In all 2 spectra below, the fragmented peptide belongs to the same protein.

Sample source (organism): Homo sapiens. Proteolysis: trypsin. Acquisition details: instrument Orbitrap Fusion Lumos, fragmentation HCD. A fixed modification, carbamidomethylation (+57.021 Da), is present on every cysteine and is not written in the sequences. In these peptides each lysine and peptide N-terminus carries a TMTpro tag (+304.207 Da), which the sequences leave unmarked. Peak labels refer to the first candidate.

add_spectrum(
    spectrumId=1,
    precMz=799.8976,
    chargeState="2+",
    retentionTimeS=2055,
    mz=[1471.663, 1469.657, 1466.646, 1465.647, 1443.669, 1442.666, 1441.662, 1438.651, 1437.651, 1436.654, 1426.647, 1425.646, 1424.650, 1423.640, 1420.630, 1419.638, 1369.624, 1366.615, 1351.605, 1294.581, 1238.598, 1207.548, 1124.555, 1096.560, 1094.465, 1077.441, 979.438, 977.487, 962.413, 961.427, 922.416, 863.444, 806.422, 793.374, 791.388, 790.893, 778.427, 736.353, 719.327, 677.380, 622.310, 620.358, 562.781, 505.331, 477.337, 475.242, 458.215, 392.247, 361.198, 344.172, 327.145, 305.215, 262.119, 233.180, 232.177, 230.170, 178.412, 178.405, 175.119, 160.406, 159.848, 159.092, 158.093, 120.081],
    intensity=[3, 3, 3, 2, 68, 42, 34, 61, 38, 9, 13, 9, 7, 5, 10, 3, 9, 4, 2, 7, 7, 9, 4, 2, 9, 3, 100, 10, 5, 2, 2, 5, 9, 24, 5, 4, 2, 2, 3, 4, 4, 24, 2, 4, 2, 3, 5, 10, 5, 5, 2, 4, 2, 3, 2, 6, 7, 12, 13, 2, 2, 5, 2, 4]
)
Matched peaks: 120.081 is F immonium, 158.093 is y1-NH3, 159.092 is W immonium, 175.119 is y1, 262.119 is int NF, 305.215 is cleaved tag, 344.172 is y2-NH3, 361.198 is y2, 392.247 is b1, 458.215 is y3-NH3, 475.242 is y3, 477.337 is a2, 505.331 is b2, 620.358 is b3, 622.310 is y4, 677.380 is b4, 719.327 is y5-NH3, 736.353 is y5, 778.427 is a5, 790.893 is precursor-H2O++, 791.388 is precursor-NH3++, 793.374 is y6, 806.422 is b5, 863.444 is b6, 922.416 is y7, 961.427 is y8-H2O, 962.413 is y8-NH3, 977.487 is b7, 979.438 is y8, 1077.441 is y9-NH3, 1094.465 is y9, 1096.560 is a8, 1124.555 is b8, 1207.548 is y10, 1238.598 is b9
Assignment: SLDGEGNFNWR [very strong]

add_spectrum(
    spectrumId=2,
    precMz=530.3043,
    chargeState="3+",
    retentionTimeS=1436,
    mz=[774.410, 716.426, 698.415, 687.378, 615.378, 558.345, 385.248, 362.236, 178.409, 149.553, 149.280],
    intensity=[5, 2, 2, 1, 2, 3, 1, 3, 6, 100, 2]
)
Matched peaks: 362.236 is b1, 615.378 is b4, 687.378 is y6, 698.415 is b5-H2O, 716.426 is b5, 774.410 is y7
Assignment: GPVGTVSEAQLAR [strong]

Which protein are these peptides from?
Myoferlin (MYOF, Q9NZM1).